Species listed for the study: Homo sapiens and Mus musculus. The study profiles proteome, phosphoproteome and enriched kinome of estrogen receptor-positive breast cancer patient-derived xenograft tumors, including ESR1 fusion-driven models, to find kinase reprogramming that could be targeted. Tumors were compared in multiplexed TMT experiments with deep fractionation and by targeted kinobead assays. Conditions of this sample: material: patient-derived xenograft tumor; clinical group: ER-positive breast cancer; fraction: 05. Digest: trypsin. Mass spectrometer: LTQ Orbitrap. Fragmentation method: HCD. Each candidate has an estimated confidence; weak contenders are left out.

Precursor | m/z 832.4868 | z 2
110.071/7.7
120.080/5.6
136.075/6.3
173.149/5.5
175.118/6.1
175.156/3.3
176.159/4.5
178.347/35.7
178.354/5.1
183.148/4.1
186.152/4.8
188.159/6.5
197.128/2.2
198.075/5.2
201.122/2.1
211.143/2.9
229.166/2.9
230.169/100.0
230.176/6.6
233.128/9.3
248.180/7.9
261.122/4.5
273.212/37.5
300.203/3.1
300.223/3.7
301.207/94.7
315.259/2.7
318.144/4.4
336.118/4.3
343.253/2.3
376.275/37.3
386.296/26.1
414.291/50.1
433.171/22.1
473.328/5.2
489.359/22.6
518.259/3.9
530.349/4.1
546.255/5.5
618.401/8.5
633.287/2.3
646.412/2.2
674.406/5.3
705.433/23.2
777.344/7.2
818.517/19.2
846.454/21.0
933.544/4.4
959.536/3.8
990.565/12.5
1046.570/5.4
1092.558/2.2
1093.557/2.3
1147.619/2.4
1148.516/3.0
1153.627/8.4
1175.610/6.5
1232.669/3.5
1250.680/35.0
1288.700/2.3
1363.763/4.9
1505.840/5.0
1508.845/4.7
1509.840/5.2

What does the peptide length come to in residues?
The peptide has 11 residues.

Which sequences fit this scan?
* [+229.1629]-ALPYGDISELK[+229.1629] [0.99]

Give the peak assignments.
whole tag 230.169, b1 301.207, b2 414.291, a1 273.212, y1 376.275, y9 1250.680, a2 386.296, y4 705.433, y2 489.359, PYGD internal 433.171, b6 846.454, y5 818.517, y7 990.565, PY-28 internal 233.128, y3 618.401, y8 1153.627, b9 1175.610, immonium Y 136.075, PYGDI internal 546.255, b8 1046.570, b4 674.406, y10 1363.763, PY internal 261.122, PYG internal 318.144, y6 933.544, YGD internal 336.118, LP-28 internal 183.148, b7 959.536, y9-18 1232.669, LP internal 211.143, a9 1147.619, b10 1288.700, PYGDIS internal 633.287, a4 646.412, IS internal 201.122

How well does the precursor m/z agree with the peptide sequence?
Error -0.5 ppm vs. calculated m/z 832.4872.

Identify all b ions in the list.
b1, b2, b4, b6, b7, b8, b9 and b10.

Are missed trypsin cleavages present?
No missed sites.